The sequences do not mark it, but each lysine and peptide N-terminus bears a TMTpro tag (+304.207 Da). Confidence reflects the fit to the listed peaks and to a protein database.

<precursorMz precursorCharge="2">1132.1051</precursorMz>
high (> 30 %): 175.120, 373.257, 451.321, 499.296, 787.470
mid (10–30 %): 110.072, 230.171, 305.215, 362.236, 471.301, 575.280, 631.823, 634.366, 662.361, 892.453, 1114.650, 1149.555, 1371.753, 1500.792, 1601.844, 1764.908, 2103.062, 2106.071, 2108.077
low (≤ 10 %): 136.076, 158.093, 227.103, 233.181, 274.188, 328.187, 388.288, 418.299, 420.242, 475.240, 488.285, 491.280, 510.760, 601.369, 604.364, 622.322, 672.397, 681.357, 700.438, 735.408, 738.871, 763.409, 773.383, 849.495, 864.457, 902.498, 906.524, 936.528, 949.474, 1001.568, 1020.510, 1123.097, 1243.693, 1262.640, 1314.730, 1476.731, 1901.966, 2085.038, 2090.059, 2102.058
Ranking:
- GHYTEGAELVDSVLDVVR | confident
PTMs: only the fixed ones | Mass error: +6.2 ppm | Intensity explained: 72% | Cleavages seen: 17 of 17
Peak annotations:
  175.120 y1
  274.188 y2
  373.257 y3
  488.285 y4
  601.369 y5
  700.438 y6
  787.470 y7
  902.498 y8
  1001.568 y9
  1114.650 y10
  1243.693 y11
  1314.730 y12
  1371.753 y13
  1500.792 y14
  1601.844 y15
  1764.908 y16
  1901.966 y17
  362.236 b1
  499.296 b2
  662.361 b3
  763.409 b4
  892.453 b5
  949.474 b6
  1020.510 b7
  1149.555 b8
  1262.640 b9
  631.823 b9²⁺
  681.357 b10²⁺
  1476.731 b11
  738.871 b11²⁺
  158.093 y1-NH3
  773.383 b12-H2O²⁺
  471.301 a2
  634.366 a3
  864.457 a5
  1123.097 precursor-H2O²⁺
  328.187 int. LVD
  110.072 imm(H)
  136.076 imm(Y)
  305.215 tag ion

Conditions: The sample material stems from Mus musculus. Recorded for this sample: run type: fraction series; material: liver; fraction: 40. The peptides come from proteins digested with trypsin. MS instrument: Orbitrap Exploris 480 | fragmentation: HCD.